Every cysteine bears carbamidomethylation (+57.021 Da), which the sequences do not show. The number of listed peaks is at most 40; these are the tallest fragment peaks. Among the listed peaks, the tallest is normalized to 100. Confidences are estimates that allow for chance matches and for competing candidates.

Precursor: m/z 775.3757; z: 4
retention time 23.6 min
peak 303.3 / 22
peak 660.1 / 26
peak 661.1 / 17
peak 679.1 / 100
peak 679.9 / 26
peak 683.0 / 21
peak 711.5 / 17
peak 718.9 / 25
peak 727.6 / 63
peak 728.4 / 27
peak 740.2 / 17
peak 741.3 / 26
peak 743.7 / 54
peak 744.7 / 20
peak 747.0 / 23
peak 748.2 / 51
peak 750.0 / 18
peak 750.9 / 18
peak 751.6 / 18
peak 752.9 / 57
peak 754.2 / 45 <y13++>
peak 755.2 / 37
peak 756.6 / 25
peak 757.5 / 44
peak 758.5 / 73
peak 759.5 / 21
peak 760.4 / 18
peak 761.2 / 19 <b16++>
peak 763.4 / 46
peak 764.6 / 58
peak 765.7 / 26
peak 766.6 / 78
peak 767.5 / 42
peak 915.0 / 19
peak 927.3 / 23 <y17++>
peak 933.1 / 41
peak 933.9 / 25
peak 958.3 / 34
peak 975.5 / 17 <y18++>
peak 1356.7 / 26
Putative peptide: NSGSSSSLNTTLPSTSAWSSIRASNYNVPL
Probability: 0.55
Lower-ranked matches: something else (confidence 0.45)

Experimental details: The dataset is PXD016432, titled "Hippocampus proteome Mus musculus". Sample source (organism): Mus musculus. Enzymatic digestion was performed using trypsin. MS2 spectra: CID, acquired on Orbitrap Fusion ETD. Low-resolution MS/MS; allow 0.5 m/z on fragment masses.